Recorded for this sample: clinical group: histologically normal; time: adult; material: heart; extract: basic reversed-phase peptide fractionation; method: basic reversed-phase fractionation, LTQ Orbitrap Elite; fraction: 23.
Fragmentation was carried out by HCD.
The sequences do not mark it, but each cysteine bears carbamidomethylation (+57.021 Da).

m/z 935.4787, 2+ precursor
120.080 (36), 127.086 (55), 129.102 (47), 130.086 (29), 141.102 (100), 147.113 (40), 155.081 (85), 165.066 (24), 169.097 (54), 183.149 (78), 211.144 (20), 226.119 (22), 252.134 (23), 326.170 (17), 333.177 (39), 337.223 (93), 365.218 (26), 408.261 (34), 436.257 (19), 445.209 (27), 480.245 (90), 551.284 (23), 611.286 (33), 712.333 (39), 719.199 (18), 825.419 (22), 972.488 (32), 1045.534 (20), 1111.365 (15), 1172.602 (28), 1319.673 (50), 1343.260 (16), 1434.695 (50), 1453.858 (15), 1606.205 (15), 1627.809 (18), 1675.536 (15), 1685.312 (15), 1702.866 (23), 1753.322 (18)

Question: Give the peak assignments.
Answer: 147.113 y1 +K | 333.177 y3 +GE | 480.245 y4 +F | 611.286 y5 +M | 712.333 y6 +T | 825.419 y7 +L | 972.488 y8 +F | 1172.602 y10 +TV | 1319.673 y11 +F | 1434.695 y12 +N[+0.9840] | 169.097 b2 +AP | 226.119 b3 +G | 436.257 b5 +PI | 551.284 b6 +N[+0.9840] | 1045.534 b10 | 129.102 y1-H2O | 130.086 y1-NH3 | 1627.809 y14-NH3 | 141.102 a2 | 408.261 a5 | 127.086 internal PG-CO | 155.081 internal PG | 183.149 internal PI-CO | 211.144 internal PI | 252.134 internal PGP | 326.170 internal PIN[+0.9840] | 365.218 internal PGPI | 120.080 imm. F

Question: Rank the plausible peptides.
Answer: APGPIN[+0.9840]FTVFLTMFGEK (99%)

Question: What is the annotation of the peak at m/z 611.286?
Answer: The ion observed at m/z 611.286 is y5. It represents the last 5 residues (MFGEK), charge 1+.